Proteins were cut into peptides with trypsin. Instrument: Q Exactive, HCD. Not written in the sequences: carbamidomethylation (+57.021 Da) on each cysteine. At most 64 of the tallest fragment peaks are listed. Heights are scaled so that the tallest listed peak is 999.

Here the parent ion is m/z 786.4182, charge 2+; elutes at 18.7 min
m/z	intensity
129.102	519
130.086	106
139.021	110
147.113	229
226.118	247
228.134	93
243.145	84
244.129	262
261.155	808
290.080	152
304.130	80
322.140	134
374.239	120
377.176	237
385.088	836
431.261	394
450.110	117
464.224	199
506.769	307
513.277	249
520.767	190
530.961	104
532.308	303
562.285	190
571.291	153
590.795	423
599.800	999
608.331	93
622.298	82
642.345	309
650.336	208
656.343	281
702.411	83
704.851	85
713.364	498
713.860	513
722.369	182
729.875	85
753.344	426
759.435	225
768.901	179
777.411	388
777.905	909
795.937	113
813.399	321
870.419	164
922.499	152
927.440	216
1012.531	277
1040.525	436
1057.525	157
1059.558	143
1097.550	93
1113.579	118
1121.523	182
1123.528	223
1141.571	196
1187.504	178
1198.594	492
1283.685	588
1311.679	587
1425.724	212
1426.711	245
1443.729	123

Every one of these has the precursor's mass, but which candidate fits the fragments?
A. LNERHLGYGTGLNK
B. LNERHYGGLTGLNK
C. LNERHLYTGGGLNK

Option B. Matching the b and y ions to the spectrum gives 22 for A, 28 for B and 19 for C.

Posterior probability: 99%
Peak identities: 129.10 is y1-H2O; 130.09 is y1-NH3; 147.11 is y1; 228.13 is b2; 243.15 is y2-H2O; 244.13 is y2-NH3; 261.16 is y2; 374.24 is y3; 431.26 is y4; 464.22 is b8^2+; 513.28 is b4; 520.77 is b9^2+; 532.31 is y5; 562.29 is b10-H2O^2+; 571.29 is b10^2+; 590.80 is b11-H2O^2+; 599.80 is b11^2+; 608.33 is y11^2+; 650.34 is b5; 656.34 is b12^2+; 702.41 is y7; 704.85 is b13-NH3^2+; 713.36 is b13^2+; 713.86 is b13^2+ isotope; 729.88 is y13^2+; 759.44 is y8; 777.41 is prec-H2O^2+; 777.91 is prec-NH3^2+; 813.40 is b6; 870.42 is b7; 922.50 is y9; 927.44 is b8; 1012.53 is a9; 1040.53 is b9; 1059.56 is y10; 1113.58 is a10; 1141.57 is b10; 1198.59 is b11; 1283.69 is a12; 1311.68 is b12; 1425.72 is b13